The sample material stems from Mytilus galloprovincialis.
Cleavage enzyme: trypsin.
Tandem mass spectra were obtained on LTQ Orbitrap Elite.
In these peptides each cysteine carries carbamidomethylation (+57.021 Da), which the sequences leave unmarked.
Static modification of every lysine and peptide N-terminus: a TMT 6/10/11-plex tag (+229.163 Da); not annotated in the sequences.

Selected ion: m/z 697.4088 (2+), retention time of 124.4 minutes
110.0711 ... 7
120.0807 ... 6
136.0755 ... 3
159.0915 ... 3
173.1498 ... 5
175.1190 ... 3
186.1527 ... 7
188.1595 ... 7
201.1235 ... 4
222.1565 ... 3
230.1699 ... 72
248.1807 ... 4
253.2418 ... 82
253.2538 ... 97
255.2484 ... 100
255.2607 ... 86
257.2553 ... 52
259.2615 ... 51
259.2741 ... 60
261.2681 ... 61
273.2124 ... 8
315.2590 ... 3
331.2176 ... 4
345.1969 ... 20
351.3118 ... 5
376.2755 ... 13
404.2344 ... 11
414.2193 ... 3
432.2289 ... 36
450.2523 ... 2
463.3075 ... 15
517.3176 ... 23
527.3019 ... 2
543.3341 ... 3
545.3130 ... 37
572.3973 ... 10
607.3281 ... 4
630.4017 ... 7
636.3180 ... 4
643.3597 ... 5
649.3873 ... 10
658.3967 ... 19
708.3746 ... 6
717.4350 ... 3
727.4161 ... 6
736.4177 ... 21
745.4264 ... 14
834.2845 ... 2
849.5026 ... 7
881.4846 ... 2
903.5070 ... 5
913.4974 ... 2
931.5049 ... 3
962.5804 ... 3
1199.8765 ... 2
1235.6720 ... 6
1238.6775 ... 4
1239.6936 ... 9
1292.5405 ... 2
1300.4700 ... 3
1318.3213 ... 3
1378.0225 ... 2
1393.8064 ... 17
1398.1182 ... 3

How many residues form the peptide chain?
Peptide length = 8 residues.

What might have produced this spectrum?
1. DSIISWSK: almost certain

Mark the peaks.
376.2755 y(1), 463.3075 y(2), 649.3873 y(3), 736.4177 y(4), 849.5026 y(5), 962.5804 y(6), 345.1969 b(1), 432.2289 b(2), 545.3130 b(3), 658.3967 b(4), 745.4264 b(5), 931.5049 b(6), 414.2193 b(2)-H2O, 527.3019 b(3)-H2O, 727.4161 b(5)-H2O, 913.4974 b(6)-H2O, 404.2344 a(2), 517.3176 a(3), 630.4017 a(4), 717.4350 a(5), 903.5070 a(6), 1393.8064 parent, 159.0915 imm W, 230.1699 cleaved tag

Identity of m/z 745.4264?
m/z 745.4264 is labelled b(5), which refers to the first 5 residues (DSIIS), charge 1+.

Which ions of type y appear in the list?
y1, y2, y3, y4, y5 and y6.

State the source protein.
Carboxypeptidase D (MGAL_10B083876, A0A8B6FJR5), residues 641 to 648.